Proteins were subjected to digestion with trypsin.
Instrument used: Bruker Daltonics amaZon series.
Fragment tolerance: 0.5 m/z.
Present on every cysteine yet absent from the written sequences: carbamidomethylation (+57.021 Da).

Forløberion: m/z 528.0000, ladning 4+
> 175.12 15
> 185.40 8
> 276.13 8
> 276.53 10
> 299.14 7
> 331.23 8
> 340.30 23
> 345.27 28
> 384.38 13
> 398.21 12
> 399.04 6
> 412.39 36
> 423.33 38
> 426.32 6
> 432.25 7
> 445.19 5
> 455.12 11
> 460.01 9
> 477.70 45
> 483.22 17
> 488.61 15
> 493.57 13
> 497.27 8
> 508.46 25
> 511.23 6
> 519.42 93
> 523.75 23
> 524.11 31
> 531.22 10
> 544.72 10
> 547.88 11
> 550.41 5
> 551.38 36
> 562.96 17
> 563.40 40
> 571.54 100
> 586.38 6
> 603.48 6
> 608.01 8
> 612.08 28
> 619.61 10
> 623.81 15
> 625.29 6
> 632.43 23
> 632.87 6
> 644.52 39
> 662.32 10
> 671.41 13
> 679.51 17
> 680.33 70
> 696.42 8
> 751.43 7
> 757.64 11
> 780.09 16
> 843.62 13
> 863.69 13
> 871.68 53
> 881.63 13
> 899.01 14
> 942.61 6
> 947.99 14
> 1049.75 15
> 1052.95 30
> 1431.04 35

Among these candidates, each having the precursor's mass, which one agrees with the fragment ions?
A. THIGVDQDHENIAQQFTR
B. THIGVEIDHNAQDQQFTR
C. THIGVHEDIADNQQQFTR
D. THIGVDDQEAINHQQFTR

(A)

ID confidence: near certain
Interpreted peaks: 175.12 y1+ | 276.13 y2+ | 423.33 y3+ | 551.38 y4+ | 679.51 y5+ | 340.30 y5++ | 863.69 y7+ | 432.25 y7++ | 508.46 b5+ | 751.43 b7+ | 623.81 b11++ | 1431.04 b13+ | 477.70 b13+++ | 780.09 b14++ | 563.40 b15+++ | 493.57 b9-H2O++ | 523.75 prec-H2O++++